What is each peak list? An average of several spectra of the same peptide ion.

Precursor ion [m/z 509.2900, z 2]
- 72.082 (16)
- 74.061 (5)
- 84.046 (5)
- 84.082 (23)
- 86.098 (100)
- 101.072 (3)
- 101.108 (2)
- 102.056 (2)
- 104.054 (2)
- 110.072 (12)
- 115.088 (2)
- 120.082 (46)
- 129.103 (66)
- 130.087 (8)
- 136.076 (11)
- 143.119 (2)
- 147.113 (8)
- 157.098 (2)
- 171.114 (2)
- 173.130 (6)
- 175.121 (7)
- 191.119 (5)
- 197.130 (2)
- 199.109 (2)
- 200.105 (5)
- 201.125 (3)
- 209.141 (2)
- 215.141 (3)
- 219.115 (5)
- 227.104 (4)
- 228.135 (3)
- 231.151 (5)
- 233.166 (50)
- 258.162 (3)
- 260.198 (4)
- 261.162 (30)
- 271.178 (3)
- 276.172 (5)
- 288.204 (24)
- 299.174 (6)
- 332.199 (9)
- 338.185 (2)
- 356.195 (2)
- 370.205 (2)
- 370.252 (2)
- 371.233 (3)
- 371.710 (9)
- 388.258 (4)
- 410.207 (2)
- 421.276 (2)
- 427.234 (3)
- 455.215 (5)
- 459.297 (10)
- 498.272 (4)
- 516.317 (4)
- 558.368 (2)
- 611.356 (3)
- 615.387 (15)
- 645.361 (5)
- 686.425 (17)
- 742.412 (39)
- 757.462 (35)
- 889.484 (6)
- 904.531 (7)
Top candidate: KFPELDLR
ID confidence: near certain, 99%
PTMs: none
Cleavages seen: 6 of 7
Residues whose order the peaks leave open: L5-D6
Peak annotations: y1+ = 175.121, y2+ = 288.204, y4+ = 516.317, y5+ = 645.361, y6+ = 742.412, y6++ = 371.710, y7+ = 889.484, b2+ = 276.172, y2-NH3+ = 271.178, b2-H2O+ = 258.162, b3-NH3+ = 356.195, b5-H2O++ = 299.174, a1+ = 101.108, internal-PELD = 455.215, immonium E-H2O = 84.046, immonium K-NH3 = 84.082, immonium L/I = 86.098, immonium E = 102.056, immonium F = 120.082

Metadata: The specimen is from Escherichia coli. Dissociation method: HCD.